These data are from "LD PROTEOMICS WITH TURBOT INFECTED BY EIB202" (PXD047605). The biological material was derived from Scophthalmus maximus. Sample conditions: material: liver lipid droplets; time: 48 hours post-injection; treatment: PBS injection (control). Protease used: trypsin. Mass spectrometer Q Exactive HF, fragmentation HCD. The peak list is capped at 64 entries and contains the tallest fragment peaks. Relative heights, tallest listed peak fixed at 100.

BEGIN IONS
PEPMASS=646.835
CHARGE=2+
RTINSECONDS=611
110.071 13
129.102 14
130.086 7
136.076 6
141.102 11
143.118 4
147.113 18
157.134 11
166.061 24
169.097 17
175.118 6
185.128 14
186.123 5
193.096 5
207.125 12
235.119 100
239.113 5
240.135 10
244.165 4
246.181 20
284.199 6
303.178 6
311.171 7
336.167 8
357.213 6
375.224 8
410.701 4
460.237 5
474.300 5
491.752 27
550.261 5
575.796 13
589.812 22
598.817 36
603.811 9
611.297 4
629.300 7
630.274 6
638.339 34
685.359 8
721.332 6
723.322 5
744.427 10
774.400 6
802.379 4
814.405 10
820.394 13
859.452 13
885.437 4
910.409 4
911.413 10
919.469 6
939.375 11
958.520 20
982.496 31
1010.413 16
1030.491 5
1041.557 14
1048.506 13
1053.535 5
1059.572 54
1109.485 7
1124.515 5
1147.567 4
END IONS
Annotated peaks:
685.359,y(7)
814.405,y(8) +E
885.437,y(9) +A
982.496,y(10) +P
491.752,y(10)²⁺
1053.535,y(11) +A
575.796,y(12)²⁺ +P
240.135,b(3) +AAP
311.171,b(4) +A
Peptide: AAPAPAEAAERPAA
Assignment confidence: highly likely
Mods: none | Molecular formula: C55H89N17O19 | Calculated monoisotopic mass: 1291.6521 Da | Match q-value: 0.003 | Peptide ends: one end was not made by the enzyme